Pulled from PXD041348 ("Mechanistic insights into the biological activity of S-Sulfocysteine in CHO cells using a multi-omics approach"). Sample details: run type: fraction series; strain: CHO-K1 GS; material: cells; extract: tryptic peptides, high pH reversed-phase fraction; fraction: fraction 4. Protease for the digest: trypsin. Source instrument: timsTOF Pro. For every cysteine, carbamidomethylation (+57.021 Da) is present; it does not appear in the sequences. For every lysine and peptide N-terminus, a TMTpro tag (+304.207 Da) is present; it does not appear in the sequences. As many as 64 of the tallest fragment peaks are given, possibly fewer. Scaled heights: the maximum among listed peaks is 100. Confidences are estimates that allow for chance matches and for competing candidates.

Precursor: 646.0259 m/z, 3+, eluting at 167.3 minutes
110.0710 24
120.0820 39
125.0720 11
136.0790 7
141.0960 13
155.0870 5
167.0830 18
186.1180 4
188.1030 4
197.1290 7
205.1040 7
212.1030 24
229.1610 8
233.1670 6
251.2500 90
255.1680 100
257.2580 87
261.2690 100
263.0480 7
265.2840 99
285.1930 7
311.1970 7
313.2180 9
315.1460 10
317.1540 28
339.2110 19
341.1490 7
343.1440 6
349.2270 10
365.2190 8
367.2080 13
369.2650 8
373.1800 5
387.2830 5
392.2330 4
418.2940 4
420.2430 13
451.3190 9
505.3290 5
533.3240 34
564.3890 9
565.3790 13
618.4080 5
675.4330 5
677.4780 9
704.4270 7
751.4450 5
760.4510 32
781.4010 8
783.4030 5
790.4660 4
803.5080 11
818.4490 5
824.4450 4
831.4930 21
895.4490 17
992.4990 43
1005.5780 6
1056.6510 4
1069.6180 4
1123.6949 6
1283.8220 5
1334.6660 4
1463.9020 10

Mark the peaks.
  120.0820 immonium F
  343.1440 int. PNM
  373.1800 y3-NH3
  420.2430 b1
  505.3290 a2
  533.3240 b2
  618.4080 a3
  760.4510 b4
  781.4010 y6
  831.4930 b5
  895.4490 y7
  992.4990 y8

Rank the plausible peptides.
1. DLLNALPNMFINTR (high)